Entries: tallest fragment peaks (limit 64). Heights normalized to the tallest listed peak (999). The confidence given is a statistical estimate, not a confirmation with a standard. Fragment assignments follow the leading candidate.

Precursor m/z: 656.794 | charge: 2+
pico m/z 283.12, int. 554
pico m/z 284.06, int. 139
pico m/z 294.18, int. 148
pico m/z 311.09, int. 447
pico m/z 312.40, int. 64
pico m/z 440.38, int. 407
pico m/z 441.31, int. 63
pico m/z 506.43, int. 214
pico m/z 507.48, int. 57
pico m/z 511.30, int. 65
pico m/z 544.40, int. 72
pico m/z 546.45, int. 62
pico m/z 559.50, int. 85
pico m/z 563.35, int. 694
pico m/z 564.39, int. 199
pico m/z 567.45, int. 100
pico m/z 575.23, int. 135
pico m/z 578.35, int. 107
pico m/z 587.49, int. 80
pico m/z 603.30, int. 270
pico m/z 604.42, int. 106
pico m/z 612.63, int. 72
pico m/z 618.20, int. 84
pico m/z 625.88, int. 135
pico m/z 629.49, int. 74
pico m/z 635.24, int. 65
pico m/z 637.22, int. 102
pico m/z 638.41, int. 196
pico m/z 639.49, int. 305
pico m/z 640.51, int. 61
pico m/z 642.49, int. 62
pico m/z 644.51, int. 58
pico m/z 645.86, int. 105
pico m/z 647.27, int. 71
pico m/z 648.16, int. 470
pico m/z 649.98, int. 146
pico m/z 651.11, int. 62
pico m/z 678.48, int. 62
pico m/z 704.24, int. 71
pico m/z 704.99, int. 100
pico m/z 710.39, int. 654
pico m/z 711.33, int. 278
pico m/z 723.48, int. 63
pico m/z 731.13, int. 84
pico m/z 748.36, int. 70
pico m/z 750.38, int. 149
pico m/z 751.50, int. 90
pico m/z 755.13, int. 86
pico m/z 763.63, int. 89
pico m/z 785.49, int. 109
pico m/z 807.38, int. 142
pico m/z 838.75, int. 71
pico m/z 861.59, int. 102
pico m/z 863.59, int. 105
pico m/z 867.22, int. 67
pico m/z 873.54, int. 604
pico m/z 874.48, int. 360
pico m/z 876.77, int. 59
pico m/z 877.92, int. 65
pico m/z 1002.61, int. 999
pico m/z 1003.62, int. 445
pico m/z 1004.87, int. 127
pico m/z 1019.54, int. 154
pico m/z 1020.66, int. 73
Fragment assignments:
1002.61	y8
563.35	y5
710.39	y6
873.54	y7
283.12	a2
648.16	prec-H2O^2
311.09	b2
1003.62	y8 M+1
440.38	b3
874.48	y7 M+1
711.33	y6 M+1
603.30	b4
506.43	y4
564.39	y5 M+1
1019.54	b8
750.38	b5
294.18	y2
807.38	b6
575.23	a4 or y9^2
604.42	b4 M+1
751.50	b5 M+1
1020.66	b8 M+1
441.31	b3 M+1
546.45	y5-NH3
507.48	y4 M+1
Proposed sequence: YFEYFGPDFK
Chance of being right: 99%
Mods: none | Chemical formula: C67H81N11O17 | Bond coverage: 6 of 9 | Precursor neutral mass: 1311.573 Da | Termini: one end was not made by the enzyme | Residues whose order the peaks leave open: Y1-F2, P7-D8, F9-K10

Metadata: Organism: Homo sapiens. The protease used was trypsin. Fragment spectra were generated by CID and measured on LTQ Orbitrap Velos. MS2 resolution: low (0.5 m/z tolerance).